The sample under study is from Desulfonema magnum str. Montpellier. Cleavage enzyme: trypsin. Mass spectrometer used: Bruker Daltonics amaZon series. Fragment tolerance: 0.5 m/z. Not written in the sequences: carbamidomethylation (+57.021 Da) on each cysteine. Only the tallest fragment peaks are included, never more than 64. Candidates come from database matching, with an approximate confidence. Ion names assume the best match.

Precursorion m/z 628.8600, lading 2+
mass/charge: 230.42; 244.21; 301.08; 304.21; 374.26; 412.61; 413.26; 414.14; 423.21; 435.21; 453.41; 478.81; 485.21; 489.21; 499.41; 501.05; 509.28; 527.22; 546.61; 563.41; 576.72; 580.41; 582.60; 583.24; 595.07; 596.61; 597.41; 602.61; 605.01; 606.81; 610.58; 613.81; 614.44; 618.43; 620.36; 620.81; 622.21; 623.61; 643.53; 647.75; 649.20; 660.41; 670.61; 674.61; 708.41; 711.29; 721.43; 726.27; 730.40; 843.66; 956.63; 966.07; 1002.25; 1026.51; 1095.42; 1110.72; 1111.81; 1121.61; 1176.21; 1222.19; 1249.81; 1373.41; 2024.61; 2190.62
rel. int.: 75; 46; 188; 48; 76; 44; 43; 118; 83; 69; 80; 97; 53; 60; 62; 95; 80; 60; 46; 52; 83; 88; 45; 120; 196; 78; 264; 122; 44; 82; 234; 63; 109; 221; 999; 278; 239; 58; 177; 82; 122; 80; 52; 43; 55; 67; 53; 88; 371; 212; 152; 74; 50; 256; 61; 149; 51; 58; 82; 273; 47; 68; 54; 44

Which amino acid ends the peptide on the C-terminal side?
It is lysine (K).

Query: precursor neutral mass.
1255.705 Da, the result of (m/z minus 1.00728) times 2.

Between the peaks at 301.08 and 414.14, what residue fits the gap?
Here the gap is 113.06, a match for leucine or isoleucine (L/I) with its residue mass of 113.08.

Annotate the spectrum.
y3 +KVK at 374.26; y4 +D at 489.21; y5 +G at 546.61; y6 +P at 643.53; y7 +S at 730.40; y8 +L at 843.66; y9 +L at 956.63; y9²⁺ at 478.81; b3 +NSV at 301.08; b4 +L at 414.14; b5 +L at 527.22; b6 +S at 614.44; b7 +P at 711.29; b11 at 1110.72; y8-H2O²⁺ at 413.26; b5-H2O at 509.28; b6-NH3 at 597.41; a5 at 499.41; precursor-NH3²⁺ at 620.81; b11 M+1 at 1111.81

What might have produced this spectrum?
NSVLLSPGDKVK (near certain, 99%)

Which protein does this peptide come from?
Ion-translocating oxidoreductase complex, subunit C (rnfC2, A0A975GSK6), residues 47 to 58.

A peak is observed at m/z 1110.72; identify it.
Identity of m/z 1110.72: b11 - the first 11 residues (NSVLLSPGDKV), charge 1+.

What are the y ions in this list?
y3, y4, y5, y6, y7, y8 and y9.

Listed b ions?
b3, b4, b5, b6, b7 and b11.